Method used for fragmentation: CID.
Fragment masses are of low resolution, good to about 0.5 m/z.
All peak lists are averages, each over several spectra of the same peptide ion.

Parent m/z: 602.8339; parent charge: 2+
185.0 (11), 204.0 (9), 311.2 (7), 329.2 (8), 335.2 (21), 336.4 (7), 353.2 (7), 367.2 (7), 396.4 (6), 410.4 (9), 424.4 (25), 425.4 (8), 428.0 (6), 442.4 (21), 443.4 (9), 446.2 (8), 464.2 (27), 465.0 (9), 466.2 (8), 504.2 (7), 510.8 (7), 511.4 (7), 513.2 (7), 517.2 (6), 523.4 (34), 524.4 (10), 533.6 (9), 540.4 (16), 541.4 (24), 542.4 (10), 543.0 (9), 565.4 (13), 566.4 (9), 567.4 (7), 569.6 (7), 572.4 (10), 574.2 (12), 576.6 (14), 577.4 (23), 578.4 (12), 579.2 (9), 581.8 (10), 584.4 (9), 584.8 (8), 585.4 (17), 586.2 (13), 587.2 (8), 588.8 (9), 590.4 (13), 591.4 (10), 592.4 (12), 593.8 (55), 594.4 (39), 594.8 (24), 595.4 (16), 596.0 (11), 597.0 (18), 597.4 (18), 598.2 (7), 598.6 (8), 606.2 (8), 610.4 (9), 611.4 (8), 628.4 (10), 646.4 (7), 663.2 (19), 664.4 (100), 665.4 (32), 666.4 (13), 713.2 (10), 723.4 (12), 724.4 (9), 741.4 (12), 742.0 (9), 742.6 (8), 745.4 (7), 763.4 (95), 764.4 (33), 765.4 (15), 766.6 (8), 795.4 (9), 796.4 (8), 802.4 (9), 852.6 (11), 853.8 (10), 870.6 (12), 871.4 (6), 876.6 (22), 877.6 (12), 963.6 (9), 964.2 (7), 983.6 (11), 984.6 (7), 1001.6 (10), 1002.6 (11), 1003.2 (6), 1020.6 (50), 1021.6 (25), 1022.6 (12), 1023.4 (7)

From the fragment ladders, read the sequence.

A neutral mass of 1203.653 Da follows from the precursor at m/z 602.8339 with charge 2+.

y series from the C-terminal end, starting value H2O + H+ (19.018):
y(n) 335.2: +316.2 = a stretch of undetermined residues
y(n) 464.2: +129.0 = E
y(n) 577.4: +113.2 = L/I
y(n) 664.4: +87.0 = S
y(n) 763.4: +99.0 = V
y(n) 876.6: +113.2 = L/I
y(n) 963.6: +87.0 = S
y(n) 1020.6: +57.0 = G
From: last y ion; to: whole peptide (MH+); difference: 184.1 = a gap that may be A + L/I, or P + S (this step gives no order)

From the N-terminus, the b series, with one proton (1.007) as its origin:
b(n) 329.2: +328.2 = a stretch of undetermined residues
b(n) 442.4: +113.2 = L/I
b(n) 541.4: +99.0 = V
b(n) 628.4: +87.0 = S
b(n) 870.6: +242.2 = a gap that may be E + L/I, or K/Q + N (this step gives no order)
b(n) 1001.6: +131.0 = M
From the end of the b ladder to the whole peptide (MH+, less water): 185.0 = a gap that may be A + N, or G + K/Q (this step gives no order)

So far the sequence reads <gap 184.1>GSLVSLEM<gap 185.0>, with masses in place of the unread parts. I and L are not distinguished.

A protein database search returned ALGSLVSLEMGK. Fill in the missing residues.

- AL: calculated 184.121, observed 184.1
- GK: calculated 185.116, observed 185.0
Its calculated mass is 1203.653 Da, and the precursor gives 1203.653.

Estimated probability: 0.99
Fragment ions: 335.2 y3 +MGK, 464.2 y4 +E, 577.4 y5 +L, 664.4 y6 +S, 763.4 y7 +V, 876.6 y8 +L, 963.6 y9 +S, 1020.6 y10 +G, 510.8 y10(2+), 329.2 b4, 442.4 b5 +L, 541.4 b6 +V, 628.4 b7 +S, 870.6 b9 +LE, 1001.6 b10 +M, 646.4 y6-18, 745.4 y7-18, 1002.6 y10-18, 311.2 b4-18, 424.4 b5-18, 523.4 b6-18, 610.4 b7-18, 983.6 b10-18, 593.8 prec-18(2+), 425.4 b5-18 13C, 443.4 b5 13C, 524.4 b6-18 13C, 542.4 b6 13C, 665.4 y6 13C, 764.4 y7 13C, 871.4 b9 13C, 877.6 y8 13C, 1021.6 y10 13C